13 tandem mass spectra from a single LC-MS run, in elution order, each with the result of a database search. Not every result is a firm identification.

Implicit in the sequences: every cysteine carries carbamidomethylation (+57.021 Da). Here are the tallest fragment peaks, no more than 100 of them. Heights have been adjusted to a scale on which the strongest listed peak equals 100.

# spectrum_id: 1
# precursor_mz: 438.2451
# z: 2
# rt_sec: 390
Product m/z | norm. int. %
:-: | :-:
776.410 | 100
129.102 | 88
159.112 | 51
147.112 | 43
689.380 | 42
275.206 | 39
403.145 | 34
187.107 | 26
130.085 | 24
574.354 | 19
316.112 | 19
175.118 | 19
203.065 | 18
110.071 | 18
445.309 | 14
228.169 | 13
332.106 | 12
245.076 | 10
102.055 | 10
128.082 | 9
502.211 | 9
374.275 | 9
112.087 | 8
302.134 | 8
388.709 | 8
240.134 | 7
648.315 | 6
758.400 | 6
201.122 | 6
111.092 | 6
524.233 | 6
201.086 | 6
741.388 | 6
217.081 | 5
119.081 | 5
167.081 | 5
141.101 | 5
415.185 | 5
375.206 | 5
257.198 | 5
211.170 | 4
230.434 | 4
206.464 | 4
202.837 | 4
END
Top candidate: VSDEAVKK
Probability: 99%
Elemental formula: C37H66N10O14
Precursor error: -0.4 ppm
Intensity explained: 82%
Ions assigned: 102.055 = immonium E, 129.102 = y1-H2O, 130.085 = y1-NH3, 147.112 = y1, 159.112 = a2, 187.107 = b2, 201.086 = int. EA, 203.065 = int. SD, 217.081 = int. DE-CO, 228.169 = int. VK, 245.076 = int. DE, 257.198 = y2-H2O, 275.206 = y2, 302.134 = b3, 316.112 = int. DEA, 332.106 = int. SDE, 374.275 = y3, 388.709 = y7²⁺, 403.145 = int. SDEA, 445.309 = y4, 502.211 = b5, 574.354 = y5, 689.380 = y6, 758.400 = y7-H2O, 776.410 = y7

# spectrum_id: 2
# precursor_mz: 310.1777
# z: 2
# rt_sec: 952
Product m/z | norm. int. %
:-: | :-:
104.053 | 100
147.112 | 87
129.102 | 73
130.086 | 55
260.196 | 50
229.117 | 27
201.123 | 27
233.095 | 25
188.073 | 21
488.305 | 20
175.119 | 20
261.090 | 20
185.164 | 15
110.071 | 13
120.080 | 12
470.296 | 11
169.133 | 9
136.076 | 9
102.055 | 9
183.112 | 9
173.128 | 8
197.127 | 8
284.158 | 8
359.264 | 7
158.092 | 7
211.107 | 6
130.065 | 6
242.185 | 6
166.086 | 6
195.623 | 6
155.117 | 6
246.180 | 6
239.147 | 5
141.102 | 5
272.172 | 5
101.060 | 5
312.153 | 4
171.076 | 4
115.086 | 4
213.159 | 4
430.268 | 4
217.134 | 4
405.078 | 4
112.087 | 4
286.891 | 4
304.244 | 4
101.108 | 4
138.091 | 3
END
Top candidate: no confident match

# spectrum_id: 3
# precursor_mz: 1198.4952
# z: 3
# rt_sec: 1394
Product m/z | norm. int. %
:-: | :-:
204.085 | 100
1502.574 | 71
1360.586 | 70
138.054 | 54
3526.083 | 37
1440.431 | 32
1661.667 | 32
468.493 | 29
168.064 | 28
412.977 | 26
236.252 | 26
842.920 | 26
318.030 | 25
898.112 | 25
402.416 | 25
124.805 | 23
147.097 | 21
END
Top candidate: not identified

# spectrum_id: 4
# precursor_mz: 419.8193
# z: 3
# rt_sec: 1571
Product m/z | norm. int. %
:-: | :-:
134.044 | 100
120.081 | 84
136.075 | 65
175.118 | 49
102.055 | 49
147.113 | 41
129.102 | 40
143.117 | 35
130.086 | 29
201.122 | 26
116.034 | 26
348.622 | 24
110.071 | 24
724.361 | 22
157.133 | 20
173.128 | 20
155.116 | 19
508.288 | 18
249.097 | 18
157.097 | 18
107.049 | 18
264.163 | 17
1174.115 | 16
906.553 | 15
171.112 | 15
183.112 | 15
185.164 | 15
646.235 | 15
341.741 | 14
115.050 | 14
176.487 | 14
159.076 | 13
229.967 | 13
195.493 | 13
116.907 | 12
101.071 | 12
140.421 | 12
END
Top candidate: no peptide assigned

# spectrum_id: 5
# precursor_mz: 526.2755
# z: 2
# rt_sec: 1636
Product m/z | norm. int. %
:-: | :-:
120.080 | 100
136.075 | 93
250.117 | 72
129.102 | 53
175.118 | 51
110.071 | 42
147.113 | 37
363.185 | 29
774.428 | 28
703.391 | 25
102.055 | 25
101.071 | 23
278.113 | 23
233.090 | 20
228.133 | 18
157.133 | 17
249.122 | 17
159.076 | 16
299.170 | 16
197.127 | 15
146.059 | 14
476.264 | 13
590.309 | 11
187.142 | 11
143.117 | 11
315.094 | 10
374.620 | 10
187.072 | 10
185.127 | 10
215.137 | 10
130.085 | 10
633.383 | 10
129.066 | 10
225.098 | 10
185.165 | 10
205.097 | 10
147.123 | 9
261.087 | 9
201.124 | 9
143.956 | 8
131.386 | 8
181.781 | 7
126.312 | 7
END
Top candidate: NYALNISEK
Probability: 99%
Elemental formula: C46H74N12O16
Precursor error: +1.8 ppm
Intensity explained: 47%
Ions assigned: 102.055 = immonium E, 129.102 = y1-H2O, 130.085 = y1-NH3, 136.075 = immonium Y, 147.113 = y1, 250.117 = a2, 261.087 = b2-NH3, 278.113 = b2, 299.170 = int. ALN, 363.185 = y3, 476.264 = y4, 590.309 = y5, 703.391 = y6, 774.428 = y7

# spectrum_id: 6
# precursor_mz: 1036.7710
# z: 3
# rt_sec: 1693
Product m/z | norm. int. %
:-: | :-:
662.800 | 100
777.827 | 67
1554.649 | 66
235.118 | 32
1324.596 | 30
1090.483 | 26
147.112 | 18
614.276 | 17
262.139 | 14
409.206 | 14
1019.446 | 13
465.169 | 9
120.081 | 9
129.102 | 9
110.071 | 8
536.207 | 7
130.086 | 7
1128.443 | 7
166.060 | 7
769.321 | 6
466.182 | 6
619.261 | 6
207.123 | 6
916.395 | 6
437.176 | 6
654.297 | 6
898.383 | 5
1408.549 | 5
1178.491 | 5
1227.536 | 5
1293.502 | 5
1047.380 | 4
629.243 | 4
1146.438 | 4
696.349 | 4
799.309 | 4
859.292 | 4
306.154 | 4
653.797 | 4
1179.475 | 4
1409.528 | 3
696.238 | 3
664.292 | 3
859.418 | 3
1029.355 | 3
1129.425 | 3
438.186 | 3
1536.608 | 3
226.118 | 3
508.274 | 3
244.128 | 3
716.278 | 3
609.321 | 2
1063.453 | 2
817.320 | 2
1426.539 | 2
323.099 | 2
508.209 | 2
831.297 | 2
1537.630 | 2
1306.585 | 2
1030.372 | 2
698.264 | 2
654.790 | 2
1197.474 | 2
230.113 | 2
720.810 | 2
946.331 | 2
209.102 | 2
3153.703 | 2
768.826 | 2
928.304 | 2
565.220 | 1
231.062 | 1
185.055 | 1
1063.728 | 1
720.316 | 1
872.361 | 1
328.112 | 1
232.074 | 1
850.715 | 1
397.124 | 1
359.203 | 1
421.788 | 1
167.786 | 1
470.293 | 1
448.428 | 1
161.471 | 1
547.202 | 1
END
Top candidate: unidentified

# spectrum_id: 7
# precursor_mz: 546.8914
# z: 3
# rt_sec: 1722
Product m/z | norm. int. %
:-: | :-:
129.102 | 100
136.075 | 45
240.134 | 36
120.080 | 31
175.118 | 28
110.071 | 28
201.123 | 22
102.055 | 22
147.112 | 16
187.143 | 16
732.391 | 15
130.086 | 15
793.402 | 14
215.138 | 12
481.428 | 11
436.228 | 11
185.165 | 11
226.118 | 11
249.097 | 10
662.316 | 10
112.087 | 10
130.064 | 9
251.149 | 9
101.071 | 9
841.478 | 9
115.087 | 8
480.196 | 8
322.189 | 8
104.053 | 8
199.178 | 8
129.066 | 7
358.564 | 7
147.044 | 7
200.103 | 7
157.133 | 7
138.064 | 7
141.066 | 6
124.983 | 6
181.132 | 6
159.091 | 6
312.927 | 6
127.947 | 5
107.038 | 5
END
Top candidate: unidentified

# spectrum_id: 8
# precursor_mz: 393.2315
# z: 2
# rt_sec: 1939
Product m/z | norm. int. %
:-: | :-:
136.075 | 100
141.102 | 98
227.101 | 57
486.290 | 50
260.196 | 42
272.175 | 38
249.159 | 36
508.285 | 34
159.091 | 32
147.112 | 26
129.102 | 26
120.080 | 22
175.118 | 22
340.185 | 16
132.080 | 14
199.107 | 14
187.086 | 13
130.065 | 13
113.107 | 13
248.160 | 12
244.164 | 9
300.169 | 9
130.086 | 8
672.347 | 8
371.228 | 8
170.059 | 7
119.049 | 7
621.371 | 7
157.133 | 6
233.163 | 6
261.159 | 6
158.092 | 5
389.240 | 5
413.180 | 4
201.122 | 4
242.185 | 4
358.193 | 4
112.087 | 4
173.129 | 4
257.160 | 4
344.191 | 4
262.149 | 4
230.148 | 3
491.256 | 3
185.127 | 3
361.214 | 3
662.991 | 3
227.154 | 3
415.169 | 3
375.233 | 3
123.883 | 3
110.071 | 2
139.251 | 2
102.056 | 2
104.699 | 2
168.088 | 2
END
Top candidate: unidentified

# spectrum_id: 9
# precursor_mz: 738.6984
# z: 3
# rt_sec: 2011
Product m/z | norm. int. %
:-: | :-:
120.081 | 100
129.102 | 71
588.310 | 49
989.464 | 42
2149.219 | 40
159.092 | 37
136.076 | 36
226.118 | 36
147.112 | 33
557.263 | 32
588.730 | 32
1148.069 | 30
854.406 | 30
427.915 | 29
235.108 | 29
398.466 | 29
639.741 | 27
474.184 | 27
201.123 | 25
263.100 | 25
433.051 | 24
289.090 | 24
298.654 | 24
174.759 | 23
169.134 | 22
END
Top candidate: unidentified

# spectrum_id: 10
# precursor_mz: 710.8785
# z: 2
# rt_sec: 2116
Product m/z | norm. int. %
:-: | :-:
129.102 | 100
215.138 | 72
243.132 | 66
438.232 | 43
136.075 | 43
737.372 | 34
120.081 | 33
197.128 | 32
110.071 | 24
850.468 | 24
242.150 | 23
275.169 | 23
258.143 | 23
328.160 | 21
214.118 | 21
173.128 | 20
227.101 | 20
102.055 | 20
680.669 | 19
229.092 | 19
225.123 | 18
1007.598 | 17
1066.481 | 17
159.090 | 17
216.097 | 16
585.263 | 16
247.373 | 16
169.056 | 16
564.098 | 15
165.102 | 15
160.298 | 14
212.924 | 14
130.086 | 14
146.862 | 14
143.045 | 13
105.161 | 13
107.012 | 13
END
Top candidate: no confident match

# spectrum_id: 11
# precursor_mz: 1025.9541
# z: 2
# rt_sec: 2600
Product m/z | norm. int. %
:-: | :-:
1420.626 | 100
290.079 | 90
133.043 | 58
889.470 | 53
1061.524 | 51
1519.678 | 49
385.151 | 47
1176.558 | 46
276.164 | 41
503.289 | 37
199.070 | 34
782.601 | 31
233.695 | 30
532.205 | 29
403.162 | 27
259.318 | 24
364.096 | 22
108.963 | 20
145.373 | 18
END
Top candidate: ELCEVDEDGDSWLQVTR
Probability: 90%
Elemental formula: C85H131N23O34S
Precursor error: -0.6 ppm
Intensity explained: 78%
Ions assigned: 133.043 = immonium C(cam), 276.164 = y2, 290.079 = int. CE, 385.151 = b3-H2O, 403.162 = b3, 503.289 = y4, 532.205 = b4, 889.470 = y7, 1061.524 = y9, 1176.558 = y10, 1420.626 = y12, 1519.678 = y13

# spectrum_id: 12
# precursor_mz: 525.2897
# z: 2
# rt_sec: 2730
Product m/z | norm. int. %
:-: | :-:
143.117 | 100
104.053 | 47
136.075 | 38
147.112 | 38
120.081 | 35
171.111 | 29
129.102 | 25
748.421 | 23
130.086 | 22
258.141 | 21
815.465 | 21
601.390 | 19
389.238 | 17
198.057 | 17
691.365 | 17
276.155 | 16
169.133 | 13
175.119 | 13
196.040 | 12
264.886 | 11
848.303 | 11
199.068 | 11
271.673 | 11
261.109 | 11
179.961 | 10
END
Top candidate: GLMM(ox)LVLEK
Probability: 95%
Elemental formula: C46H84N10O13S2
Precursor error: -1.2 ppm
Intensity explained: 64%
Ions assigned: 104.053 = immonium M, 129.102 = y1-H2O, 130.086 = y1-NH3, 143.117 = a2, 147.112 = y1, 171.111 = b2, 258.141 = y2-H2O, 276.155 = y2, 389.238 = y3, 601.390 = y5, 748.421 = y6, 815.465 = y7-CH4SO

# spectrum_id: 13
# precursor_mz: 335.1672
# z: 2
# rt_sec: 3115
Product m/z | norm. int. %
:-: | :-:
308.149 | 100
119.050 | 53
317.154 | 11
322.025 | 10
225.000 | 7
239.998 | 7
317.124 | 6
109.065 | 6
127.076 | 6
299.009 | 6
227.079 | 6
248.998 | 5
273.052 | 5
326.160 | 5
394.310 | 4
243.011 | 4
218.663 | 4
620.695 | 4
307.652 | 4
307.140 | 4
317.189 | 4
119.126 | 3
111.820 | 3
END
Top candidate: not identified

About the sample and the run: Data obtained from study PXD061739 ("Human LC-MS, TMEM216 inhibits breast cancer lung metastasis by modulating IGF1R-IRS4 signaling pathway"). organism=Homo sapiens. Anti-Flag affinity purification from Flag-TMEM216 293FT cell extracts, SDS-PAGE with Coomassie staining, band excision, trypsin digestion, nanoLC-MS/MS on Q Exactive, MASCOT search. The sample: strain: 293FT; material: cells; genotype: Flag-TMEM216 expression; treatment: Flag pull-down, bait TMEM216; extract: anti-Flag affinity eluate, SDS-PAGE gel band. Proteins were proteolysed with trypsin. Instrument: Q Exactive, HCD.